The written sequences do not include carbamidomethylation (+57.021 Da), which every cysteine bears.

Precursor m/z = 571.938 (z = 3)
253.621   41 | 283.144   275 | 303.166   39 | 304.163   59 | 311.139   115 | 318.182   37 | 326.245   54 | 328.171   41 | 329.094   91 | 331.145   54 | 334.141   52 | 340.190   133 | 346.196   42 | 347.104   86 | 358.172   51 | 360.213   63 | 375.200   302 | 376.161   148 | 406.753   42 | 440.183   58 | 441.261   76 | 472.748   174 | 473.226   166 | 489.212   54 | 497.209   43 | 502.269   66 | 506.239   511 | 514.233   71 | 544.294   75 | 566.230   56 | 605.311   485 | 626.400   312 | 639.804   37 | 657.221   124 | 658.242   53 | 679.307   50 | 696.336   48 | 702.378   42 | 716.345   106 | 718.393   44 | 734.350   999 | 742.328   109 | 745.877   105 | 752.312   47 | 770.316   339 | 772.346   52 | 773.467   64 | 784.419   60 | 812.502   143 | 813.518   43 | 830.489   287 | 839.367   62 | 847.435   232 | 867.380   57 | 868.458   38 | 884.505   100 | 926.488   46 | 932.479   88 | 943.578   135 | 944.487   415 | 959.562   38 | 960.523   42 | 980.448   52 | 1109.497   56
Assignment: YFEGCLPIEVMAER
Chance of being right: 0.99
Intensity explained: 61% | Cleavages seen: 10 of 13 | Source protein: Methylenetetrahydrofolate--tRNA-(uracil-5-)-methyltransferase TrmFO (trmFO, Q9S449) | Protein positions: 225-238 | Organism: Myxococcus xanthus | Order taken from the database: Y1-F2, C5-L6, E13-R14
Peak labels: 253.621 = y4++, 283.144 = a2, 304.163 = y2, 311.139 = b2, 329.094 = internal-EGC-H2O, 331.145 = internal-GCL, 334.141 = internal-FEG, 347.104 = internal-EGC, 358.172 = y3-NH3, 375.200 = y3, 440.183 = b3, 472.748 = y8++, 489.212 = y4-NH3, 497.209 = b4, 506.239 = y4, 605.311 = y5, 716.345 = y6-H2O, 734.350 = y6, 742.328 = a6, 752.312 = b6-H2O, 770.316 = b6, 847.435 = y7, 867.380 = b7, 926.488 = y8-H2O, 944.487 = y8, 980.448 = b8, 1109.497 = b9

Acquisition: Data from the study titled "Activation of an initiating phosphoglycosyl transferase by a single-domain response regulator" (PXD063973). Sample source (organism): Myxococcus xanthus DK 1622. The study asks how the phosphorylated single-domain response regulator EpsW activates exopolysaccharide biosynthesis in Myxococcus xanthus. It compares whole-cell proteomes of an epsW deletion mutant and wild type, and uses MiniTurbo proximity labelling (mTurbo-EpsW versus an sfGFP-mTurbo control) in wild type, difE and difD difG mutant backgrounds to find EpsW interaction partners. Conditions of this sample: strain: DK1622 background; material: cells. The proteins underwent trypsin digestion. The instrument in this experiment was Orbitrap Exploris 480; ions were fragmented by HCD.